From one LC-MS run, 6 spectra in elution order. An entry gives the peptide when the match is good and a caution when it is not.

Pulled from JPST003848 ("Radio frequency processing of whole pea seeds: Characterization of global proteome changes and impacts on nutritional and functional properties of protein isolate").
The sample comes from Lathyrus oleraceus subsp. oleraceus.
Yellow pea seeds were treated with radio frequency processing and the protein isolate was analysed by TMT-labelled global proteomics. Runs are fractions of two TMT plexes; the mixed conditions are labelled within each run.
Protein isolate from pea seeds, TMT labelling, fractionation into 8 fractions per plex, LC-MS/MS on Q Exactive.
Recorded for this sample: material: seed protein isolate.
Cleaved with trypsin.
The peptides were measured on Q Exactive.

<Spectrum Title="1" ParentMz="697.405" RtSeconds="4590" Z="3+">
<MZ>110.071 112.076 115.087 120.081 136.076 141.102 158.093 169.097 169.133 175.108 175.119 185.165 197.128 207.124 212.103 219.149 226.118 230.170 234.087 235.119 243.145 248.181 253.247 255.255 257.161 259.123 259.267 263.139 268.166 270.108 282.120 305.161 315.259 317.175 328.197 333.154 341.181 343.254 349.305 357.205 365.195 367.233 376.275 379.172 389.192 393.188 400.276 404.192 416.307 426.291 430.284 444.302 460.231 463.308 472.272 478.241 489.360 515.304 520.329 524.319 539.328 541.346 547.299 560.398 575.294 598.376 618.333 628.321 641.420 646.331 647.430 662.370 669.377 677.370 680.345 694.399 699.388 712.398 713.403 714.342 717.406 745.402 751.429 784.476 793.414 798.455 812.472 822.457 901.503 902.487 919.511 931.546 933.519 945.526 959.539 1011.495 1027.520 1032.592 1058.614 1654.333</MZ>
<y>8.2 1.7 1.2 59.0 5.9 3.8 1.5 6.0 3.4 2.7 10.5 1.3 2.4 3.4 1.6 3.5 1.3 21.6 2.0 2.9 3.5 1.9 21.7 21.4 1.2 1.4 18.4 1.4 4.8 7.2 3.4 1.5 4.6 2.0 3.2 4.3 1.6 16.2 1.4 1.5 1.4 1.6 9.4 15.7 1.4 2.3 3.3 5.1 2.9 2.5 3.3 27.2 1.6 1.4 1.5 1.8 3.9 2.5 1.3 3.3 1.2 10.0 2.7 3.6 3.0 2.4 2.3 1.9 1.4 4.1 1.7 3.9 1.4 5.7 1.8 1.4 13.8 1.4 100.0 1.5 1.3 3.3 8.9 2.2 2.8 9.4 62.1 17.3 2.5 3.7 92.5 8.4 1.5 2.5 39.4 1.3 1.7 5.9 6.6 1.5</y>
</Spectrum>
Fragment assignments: 175.12 [y1+ +R], 694.40 [y6+], 822.46 [y8+ +AG], 919.51 [y9+ +P], 1032.59 [y10+ +I], 343.25 [b1+ +(tmt)-L], 444.30 [b2+ +T], 598.38 [b4+ +PG], 713.40 [b5+ +D], 812.47 [b6+ +V], 959.54 [b7+ +F], 1058.61 [b8+ +V], 158.09 [y1-NH3+], 257.16 [y2-NH3+], 328.20 [y3-NH3+], 524.32 [y5-NH3+], 677.37 [y6-NH3+], 902.49 [y9-NH3+], 426.29 [b2-H2O+], 315.26 [a1+], 416.31 [a2+], 784.48 [a6+], 931.55 [a7+], 141.10 [internal-PA-CO], 169.10 [internal-PA], 169.13 [internal-PV-CO], 197.13 [internal-PV], 226.12 [internal-PAG], 268.17 [internal-PVA], 270.11 [internal-PGD], 282.12 [internal-AGH(ox)], 367.23 [internal-PVAV], 379.17 [internal-PAGH(ox)], 575.29 [internal-PAGH(ox)PV], 110.07 [Imm-H], 120.08 [Imm-F], 230.17 [tag ion]
Rank 1: (tmt)-LTPGDVFVIPAGH(ox)PVAVR
Certainty: 0.55
Next best: n/a

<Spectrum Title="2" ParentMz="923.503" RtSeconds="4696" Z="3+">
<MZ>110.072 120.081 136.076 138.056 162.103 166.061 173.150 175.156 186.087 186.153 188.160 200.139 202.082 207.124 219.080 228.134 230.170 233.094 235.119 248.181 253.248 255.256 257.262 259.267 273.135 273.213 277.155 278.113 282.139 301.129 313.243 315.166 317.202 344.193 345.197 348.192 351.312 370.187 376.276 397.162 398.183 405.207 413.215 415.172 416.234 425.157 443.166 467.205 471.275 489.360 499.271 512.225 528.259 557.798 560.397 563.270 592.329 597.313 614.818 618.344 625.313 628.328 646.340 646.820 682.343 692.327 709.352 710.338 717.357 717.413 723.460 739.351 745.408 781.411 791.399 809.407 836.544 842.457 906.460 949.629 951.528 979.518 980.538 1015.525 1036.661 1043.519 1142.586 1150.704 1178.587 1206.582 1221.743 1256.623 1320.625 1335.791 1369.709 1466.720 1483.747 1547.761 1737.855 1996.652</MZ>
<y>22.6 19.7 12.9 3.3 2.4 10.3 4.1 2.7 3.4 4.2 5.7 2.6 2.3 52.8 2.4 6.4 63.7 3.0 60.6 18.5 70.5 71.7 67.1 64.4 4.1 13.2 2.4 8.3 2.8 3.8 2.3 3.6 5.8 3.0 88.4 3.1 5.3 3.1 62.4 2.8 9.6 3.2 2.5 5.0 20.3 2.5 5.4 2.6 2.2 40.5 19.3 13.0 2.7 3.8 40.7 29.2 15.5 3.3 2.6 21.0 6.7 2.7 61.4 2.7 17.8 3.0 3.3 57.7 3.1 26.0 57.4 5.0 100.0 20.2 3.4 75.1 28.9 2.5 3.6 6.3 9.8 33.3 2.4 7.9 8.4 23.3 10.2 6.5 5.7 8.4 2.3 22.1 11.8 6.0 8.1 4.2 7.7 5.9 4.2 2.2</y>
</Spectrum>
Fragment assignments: 376.28 [y1+ +K(tmt)], 489.36 [y2+ +L], 560.40 [y3+ +A], 723.46 [y4+ +Y], 836.54 [y5+ +I], 949.63 [y6+ +I], 1036.66 [y7+ +S], 1150.70 [y8+ +N], 1221.74 [y9+ +A], 1335.79 [y10+ +N], 980.54 [y15++], 345.20 [b1+ +(tmt)-N(deam)], 416.23 [b2+ +A], 563.27 [b3+ +M(ox)], 710.34 [b4+ +F], 809.41 [b5+ +V], 906.46 [b6+ +P], 1043.52 [b7+ +H], 1206.58 [b8+ +Y], 1320.63 [b9+ +N], 717.36 [b10++ +L], 1547.76 [b11+ +N], 499.27 [b3-CH4SO+], 646.34 [b4-CH4SO+], 692.33 [b4-H2O+], 745.41 [b5-CH4SO+], 791.40 [b5-H2O+], 842.46 [b6-CH4SO+], 979.52 [b7-CH4SO+], 1142.59 [b8-CH4SO+], 1256.62 [b9-CH4SO+], 1369.71 [b10-CH4SO+], 1483.75 [b11-CH4SO+], 317.20 [a1+], 682.34 [a4+], 781.41 [a5+], 1015.53 [a7+], 1178.59 [a8+], 315.17 [internal-NSI], 348.19 [internal-IYA], 398.18 [internal-PHY], 413.22 [internal-NLNA], 415.17 [internal-HYN], 512.23 [internal-PHYN], 528.26 [internal-HYNL], 625.31 [internal-PHYNL], 739.35 [internal-PHYNLN], 110.07 [Imm-H], 120.08 [Imm-F], 136.08 [Imm-Y], 230.17 [tag ion]
Rank 1: (tmt)-N(deam)AM(ox)FVPHYNLNANSIIYALK(tmt)
Certainty: 0.99
Next best: n/a
PTMs: a TMT 6/10/11-plex tag on the N-terminus, deamidation on N1, oxidation on M3 and a TMT 6/10/11-plex tag on K20

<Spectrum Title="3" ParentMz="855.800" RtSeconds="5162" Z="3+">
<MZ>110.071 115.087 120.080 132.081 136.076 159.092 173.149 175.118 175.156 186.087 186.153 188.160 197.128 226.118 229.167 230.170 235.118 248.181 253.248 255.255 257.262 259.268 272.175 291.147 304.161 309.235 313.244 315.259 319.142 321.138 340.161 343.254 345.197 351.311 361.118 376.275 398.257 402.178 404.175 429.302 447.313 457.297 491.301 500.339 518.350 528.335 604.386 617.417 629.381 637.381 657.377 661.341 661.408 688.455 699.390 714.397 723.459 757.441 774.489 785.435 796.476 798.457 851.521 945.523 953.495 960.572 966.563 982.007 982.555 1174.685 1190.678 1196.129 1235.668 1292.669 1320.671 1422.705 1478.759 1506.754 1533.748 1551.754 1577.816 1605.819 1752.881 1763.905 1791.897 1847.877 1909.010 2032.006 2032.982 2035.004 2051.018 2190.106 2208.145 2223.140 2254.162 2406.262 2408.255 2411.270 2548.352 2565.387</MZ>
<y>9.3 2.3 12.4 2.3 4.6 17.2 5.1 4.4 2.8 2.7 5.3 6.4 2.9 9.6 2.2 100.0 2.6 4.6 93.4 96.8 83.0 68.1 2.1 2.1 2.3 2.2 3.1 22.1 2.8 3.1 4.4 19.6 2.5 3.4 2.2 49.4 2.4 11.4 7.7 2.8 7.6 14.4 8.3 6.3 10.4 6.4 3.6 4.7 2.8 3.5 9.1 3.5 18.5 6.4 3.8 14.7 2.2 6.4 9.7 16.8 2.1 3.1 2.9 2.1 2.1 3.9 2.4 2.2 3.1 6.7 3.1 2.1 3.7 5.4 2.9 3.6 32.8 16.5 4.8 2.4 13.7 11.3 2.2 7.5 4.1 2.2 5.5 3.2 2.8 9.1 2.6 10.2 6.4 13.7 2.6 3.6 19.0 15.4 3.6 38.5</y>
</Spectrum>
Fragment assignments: none made
Rank 1: no reliable match

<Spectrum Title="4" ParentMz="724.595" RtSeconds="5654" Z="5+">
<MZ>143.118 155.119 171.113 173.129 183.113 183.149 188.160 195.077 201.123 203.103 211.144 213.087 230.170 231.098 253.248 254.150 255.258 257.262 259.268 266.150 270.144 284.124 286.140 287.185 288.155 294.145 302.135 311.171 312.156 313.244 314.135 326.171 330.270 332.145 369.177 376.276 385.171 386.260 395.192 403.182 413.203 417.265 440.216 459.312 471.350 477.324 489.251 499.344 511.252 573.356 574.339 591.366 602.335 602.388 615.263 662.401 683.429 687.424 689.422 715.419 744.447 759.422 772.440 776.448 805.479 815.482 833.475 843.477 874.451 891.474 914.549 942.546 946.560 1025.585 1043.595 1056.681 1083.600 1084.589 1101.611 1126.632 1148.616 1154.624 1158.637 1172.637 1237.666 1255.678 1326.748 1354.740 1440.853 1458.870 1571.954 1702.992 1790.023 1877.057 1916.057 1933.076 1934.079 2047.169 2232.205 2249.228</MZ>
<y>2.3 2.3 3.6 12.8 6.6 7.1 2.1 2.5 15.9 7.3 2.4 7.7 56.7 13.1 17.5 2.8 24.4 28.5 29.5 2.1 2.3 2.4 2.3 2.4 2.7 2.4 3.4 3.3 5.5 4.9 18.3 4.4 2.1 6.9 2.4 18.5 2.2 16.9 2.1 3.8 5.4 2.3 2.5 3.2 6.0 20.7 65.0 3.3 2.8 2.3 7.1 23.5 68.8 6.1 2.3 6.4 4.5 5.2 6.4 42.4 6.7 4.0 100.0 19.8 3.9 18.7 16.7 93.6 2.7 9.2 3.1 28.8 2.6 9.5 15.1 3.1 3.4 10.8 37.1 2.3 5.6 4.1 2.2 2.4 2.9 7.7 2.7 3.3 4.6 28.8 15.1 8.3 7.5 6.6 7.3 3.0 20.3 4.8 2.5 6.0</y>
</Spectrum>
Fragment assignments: 376.28 [y1+ +K(tmt)], 477.32 [y2+ +T], 591.37 [y3+ +N], 662.40 [y4+ +A], 776.45 [y5+ +N], 891.47 [y6+ +D], 1101.61 [y8+ +PI], 1458.87 [y9+ +K(tmt)], 1571.95 [y10+ +I], 489.25 [b3+ +(tmt)-GSD], 602.34 [b4+ +I], 715.42 [b5+ +L], 772.44 [b6+ +G], 843.48 [b7+ +A], 942.55 [b8+ +V], 1043.60 [b9+ +T], 1172.64 [b10+ +E], 1255.68 [b11+ +T(-h2o)], 1354.74 [b12+ +V], 459.31 [y2-H2O+], 573.36 [y3-H2O+], 574.34 [y3-NH3+], 759.42 [y5-NH3+], 874.45 [y6-NH3+], 1083.60 [y8-H2O+], 1084.59 [y8-NH3+], 1440.85 [y9-H2O+], 1025.59 [b9-H2O+], 1154.62 [b10-H2O+], 1237.67 [b11-H2O+], 687.42 [a5+], 744.45 [a6+], 815.48 [a7+], 914.55 [a8+], 1326.75 [a12+], 143.12 [internal-LG-CO], 155.12 [internal-T(-h2o)V-CO], 171.11 [internal-LG], 173.13 [internal-VT-CO], 183.11 [internal-T(-h2o)V], 183.15 [internal-PI-CO], 195.08 [internal-ET(-h2o)-H2O], 201.12 [internal-VT], 203.10 [internal-TE-CO], 211.14 [internal-PI], 213.09 [internal-ET(-h2o)], 231.10 [internal-TE], 270.14 [internal-T(-h2o)VS], 284.12 [internal-VSD-H2O], 286.14 [internal-DIG], 294.15 [internal-ET(-h2o)V-H2O], 302.14 [internal-VSD], 312.16 [internal-ET(-h2o)V], 314.14 [internal-TET(-h2o)], 326.17 [internal-PID], 385.17 [internal-T(-h2o)VSD], 413.20 [internal-VTET(-h2o)], 440.22 [internal-PIDN], 471.35 [internal-IK(tmt)], 511.25 [internal-PIDNA], 683.43 [internal-K(tmt)PID], 230.17 [tag ion]
Rank 1: (tmt)-GSDILGAVTET(-h2o)VSDIGSSM(ox)IK(tmt)PIDNANTK(tmt)
Certainty: 0.70
Next best: (tmt)-GSDILGAVTE(-h2o)TVSDIGSSM(ox)IK(tmt)PIDNANTK(tmt), probability 0.05
Too few site-determining ions to place the modification firmly.

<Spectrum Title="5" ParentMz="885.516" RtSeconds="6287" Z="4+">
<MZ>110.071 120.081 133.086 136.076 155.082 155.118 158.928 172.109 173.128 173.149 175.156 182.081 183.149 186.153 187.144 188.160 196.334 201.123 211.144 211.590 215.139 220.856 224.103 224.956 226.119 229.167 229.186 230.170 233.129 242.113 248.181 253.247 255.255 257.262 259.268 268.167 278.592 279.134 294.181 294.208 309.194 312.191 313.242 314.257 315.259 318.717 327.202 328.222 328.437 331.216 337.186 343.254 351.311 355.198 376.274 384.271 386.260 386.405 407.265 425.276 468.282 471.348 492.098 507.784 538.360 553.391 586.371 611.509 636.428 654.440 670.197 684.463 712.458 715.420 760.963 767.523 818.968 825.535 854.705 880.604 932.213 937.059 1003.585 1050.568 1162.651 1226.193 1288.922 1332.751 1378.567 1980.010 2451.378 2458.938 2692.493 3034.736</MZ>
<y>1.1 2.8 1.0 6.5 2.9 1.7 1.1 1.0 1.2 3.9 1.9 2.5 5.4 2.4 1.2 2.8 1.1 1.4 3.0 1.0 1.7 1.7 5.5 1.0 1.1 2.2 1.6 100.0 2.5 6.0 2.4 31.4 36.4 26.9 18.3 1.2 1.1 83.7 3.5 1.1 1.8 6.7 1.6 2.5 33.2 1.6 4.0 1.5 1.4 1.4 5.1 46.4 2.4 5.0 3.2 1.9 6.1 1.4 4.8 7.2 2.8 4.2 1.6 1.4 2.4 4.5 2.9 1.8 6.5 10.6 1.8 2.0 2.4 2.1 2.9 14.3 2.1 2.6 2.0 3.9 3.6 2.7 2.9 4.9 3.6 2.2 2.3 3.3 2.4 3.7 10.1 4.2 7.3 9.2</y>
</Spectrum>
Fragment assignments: 182.08 [y1+ +Y], 279.13 [y2+ +P], 343.25 [b1+ +(tmt)-I], 553.39 [b3+ +PL], 654.44 [b4+ +T], 767.52 [b5+ +L], 880.60 [b6+ +I], 937.06 [b12++], 3034.74 [b21+], 636.43 [b4-H2O+], 315.26 [a1+], 224.10 [internal-PGS-H2O], 242.11 [internal-PGS], 294.18 [internal-PLT-H2O], 312.19 [internal-PLT], 328.22 [internal-LTL], 355.20 [internal-PGSI], 425.28 [internal-PLTL], 468.28 [internal-PGSII], 538.36 [internal-PLTLI], 715.42 [internal-DIK(tmt)E], 136.08 [Imm-Y], 230.17 [tag ion]
Rank 1: (tmt)-IPLTLIYDDIK(tmt)ETYADIK(tmt)PGSIIPY
Certainty: 0.90
Next best: n/a
PTMs: a TMT 6/10/11-plex tag on the N-terminus, a TMT 6/10/11-plex tag on K11 and a TMT 6/10/11-plex tag on K18
Organism: Pisum sativum
Specificity: one end was not made by the enzyme

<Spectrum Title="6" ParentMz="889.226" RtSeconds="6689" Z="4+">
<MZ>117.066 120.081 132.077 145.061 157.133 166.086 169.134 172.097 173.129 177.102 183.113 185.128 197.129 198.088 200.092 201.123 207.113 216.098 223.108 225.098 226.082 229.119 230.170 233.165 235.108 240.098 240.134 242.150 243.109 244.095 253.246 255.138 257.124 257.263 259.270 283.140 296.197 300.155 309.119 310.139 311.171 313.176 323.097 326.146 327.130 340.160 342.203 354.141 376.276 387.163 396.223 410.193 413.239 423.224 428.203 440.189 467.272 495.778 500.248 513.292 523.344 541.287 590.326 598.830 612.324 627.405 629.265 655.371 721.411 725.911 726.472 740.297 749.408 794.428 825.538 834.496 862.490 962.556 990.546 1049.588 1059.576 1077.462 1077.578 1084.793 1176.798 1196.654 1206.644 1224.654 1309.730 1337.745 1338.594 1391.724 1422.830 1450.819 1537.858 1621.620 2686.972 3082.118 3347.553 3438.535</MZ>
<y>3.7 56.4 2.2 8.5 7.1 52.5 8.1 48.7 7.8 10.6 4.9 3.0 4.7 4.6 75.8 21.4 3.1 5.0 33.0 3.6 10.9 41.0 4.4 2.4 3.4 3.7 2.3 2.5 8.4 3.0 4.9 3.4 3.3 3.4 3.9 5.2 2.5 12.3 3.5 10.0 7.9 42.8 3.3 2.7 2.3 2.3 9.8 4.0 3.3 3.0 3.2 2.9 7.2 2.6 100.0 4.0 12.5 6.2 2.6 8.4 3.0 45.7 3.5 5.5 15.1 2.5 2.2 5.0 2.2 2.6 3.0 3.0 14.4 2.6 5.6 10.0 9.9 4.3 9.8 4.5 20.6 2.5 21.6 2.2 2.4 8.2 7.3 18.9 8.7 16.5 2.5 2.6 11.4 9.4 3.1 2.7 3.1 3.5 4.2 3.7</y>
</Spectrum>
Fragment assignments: none made
Rank 1: none found